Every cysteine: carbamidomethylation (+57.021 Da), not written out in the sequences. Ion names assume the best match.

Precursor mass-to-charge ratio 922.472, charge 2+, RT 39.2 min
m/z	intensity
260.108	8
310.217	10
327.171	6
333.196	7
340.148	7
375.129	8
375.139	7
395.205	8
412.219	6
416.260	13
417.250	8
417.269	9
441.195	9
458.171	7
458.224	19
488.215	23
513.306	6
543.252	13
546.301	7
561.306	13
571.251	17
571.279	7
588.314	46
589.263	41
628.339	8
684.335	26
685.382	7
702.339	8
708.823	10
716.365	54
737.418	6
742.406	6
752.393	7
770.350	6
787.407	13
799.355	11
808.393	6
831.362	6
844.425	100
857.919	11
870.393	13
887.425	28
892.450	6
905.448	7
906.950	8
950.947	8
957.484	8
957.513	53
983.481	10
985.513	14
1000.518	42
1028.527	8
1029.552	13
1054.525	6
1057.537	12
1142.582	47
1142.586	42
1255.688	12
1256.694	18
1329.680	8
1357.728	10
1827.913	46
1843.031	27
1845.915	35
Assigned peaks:
416.260	y4
588.314	y6
716.365	y7
787.407	y8
844.425	y9
957.513	y10
1142.586	y12
1255.688	y13
628.339	y13++
260.108	b2
375.129	b3
488.215	b4
589.263	b5
702.339	b6
887.425	b8
1000.518	b9
1057.537	b10
571.279	y6-NH3
571.251	b5-H2O
684.335	b6-H2O
799.355	b7-NH3
870.393	b8-NH3
983.481	b9-NH3
458.224	internal QDLT
First choice: MQDLTINAIGAQGDGLAR 99%
Formula: C76H130N24O27S; Monoisotopic mass: 1842.9258 Da; Matched intensity: 57%; Precursor neutral mass: 1842.929 Da; Residues whose order the peaks leave open: M1-Q2, N7-A8, G13-D14, G15-R18

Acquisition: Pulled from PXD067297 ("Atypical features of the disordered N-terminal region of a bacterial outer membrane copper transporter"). The sample was taken from Caulobacter vibrioides NA1000. Digestion: trypsin. The mass spectrometer was timsTOF Pro.